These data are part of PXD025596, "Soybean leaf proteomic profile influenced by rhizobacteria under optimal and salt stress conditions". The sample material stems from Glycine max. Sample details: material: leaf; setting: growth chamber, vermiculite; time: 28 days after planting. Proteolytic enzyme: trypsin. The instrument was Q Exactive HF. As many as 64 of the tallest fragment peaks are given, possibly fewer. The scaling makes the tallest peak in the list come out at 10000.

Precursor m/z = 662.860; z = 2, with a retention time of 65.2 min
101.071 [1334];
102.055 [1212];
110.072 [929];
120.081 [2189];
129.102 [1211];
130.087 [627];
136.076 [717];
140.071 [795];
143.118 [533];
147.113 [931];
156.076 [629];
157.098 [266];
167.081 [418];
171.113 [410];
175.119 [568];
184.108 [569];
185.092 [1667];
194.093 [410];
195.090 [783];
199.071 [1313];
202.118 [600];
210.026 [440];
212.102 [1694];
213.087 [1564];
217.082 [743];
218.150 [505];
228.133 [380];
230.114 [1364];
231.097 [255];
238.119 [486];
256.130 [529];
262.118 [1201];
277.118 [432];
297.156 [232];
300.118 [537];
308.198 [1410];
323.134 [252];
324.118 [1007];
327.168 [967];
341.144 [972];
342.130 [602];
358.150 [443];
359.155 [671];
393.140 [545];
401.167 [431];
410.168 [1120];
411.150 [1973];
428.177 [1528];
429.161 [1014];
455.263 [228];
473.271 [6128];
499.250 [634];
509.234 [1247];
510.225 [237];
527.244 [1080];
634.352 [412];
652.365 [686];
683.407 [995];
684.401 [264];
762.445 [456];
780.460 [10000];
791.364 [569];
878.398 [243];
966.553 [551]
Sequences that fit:
1) QTESVPPIPSAAK (99%)
PTMs: none; Molecular formula: C58H97N15O20; Share of listed intensity explained: 67%; From protein: EF1Bgamma class glutathione S-transferase (EF1BGAMMA3, C6TNT2); Position in protein: 208-220; Taxon: Glycine max; Precursor neutral mass: 1323.705 Da
Matched peaks:
101.071 [1334] [a1];
102.055 [1212] [immonium E];
110.072 [929] [?];
120.081 [2189] [?];
129.102 [1211] [y1-18];
130.087 [627] [y1-17];
136.076 [717] [?];
140.071 [795] [?];
143.118 [533] [?];
147.113 [931] [y1];
156.076 [629] [?];
157.098 [266] [PS-28 internal];
167.081 [418] [PS-18 internal];
171.113 [410] [?];
175.119 [568] [?];
184.108 [569] [?];
185.092 [1667] [PS internal];
194.093 [410] [?];
195.090 [783] [?];
199.071 [1313] [ES-18 internal];
202.118 [600] [a2];
210.026 [440] [?];
212.102 [1694] [b2-18];
213.087 [1564] [b2-17];
217.082 [743] [ES internal];
218.150 [505] [y2];
228.133 [380] [?];
230.114 [1364] [b2];
231.097 [255] [TE internal];
238.119 [486] [PSA-18 internal];
256.130 [529] [PSA internal];
262.118 [1201] [?];
277.118 [432] [?];
297.156 [232] [?];
300.118 [537] [?];
308.198 [1410] [PPI internal];
323.134 [252] [?];
324.118 [1007] [?];
327.168 [967] [PSAA internal];
341.144 [972] [b3-18];
342.130 [602] [b3-17];
358.150 [443] [?];
359.155 [671] [b3];
393.140 [545] [?];
401.167 [431] [?];
410.168 [1120] [?];
411.150 [1973] [?];
428.177 [1528] [b4-18];
429.161 [1014] [b4-17];
455.263 [228] [y5-18];
473.271 [6128] [y5];
499.250 [634] [?];
509.234 [1247] [?];
510.225 [237] [?];
527.244 [1080] [b5-18];
634.352 [412] [?];
652.365 [686] [?];
683.407 [995] [y7];
684.401 [264] [?];
762.445 [456] [y8-18];
780.460 [10000] [y8];
791.364 [569] [?];
878.398 [243] [?];
966.553 [551] [y10]